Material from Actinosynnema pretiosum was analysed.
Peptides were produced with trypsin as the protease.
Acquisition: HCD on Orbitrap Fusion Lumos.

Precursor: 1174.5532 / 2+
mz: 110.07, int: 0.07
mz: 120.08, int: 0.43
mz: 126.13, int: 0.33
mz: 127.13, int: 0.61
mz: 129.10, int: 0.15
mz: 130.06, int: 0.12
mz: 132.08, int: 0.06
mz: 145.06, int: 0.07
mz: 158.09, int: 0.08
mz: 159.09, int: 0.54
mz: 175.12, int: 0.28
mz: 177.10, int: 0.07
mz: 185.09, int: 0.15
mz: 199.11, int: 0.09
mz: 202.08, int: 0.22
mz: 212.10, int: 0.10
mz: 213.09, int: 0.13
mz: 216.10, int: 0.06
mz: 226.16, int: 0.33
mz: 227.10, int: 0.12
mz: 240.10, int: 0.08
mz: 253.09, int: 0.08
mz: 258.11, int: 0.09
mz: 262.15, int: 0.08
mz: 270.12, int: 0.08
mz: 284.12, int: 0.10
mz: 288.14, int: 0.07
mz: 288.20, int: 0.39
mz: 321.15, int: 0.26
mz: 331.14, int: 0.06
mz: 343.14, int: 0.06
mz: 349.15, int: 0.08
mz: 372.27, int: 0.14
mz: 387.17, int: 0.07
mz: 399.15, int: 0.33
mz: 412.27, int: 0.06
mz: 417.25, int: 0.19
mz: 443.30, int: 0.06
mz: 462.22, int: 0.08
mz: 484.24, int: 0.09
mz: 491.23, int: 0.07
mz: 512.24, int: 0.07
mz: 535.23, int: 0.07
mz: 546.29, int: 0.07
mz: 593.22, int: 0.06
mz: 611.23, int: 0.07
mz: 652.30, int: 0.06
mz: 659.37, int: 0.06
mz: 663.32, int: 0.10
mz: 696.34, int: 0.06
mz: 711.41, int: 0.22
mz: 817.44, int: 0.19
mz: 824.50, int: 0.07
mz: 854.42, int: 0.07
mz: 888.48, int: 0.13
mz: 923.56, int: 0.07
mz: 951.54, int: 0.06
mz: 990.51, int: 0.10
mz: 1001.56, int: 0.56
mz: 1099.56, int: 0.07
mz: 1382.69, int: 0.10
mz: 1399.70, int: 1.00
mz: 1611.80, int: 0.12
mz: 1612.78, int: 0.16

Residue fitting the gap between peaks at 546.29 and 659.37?
Peak-to-peak difference 113.08; matches leucine or isoleucine (L/I), residue mass 113.08.

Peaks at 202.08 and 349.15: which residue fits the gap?
The residue matching the gap of 147.07 is phenylalanine (F), residue mass 147.07.

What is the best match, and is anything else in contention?
SGGFWTTPDPEGDLASALEELR
Assignment confidence: 0.99

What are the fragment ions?
175.12: y1, 288.20: y2, 417.25: y3, 546.29: y4, 659.37: y5, 817.44: y7, 888.48: y8, 1001.56: y9, 1399.70: y13, 1611.80: y15, 145.06: b2, 202.08: b3, 349.15: b4, 535.23: b5, 158.09: y1-NH3, 1099.56: y10-NH3, 1382.69: y13-NH3, 331.14: b4-H2O, 321.15: a4, 185.09: int PD-CO, 199.11: int TP, 213.09: int PD, 227.10: int PE, 270.12: int WT-H2O, 284.12: int PEG, 288.14: int WT, 399.15: int DPEG, 512.24: int PEGDL, 611.23: int PDPEGD, 120.08: immonium F, 159.09: immonium W

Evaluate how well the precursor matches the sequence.
The m/z should be 1174.5557 in theory, so the error is -2.1 ppm.

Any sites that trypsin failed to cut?
Zero missed sites.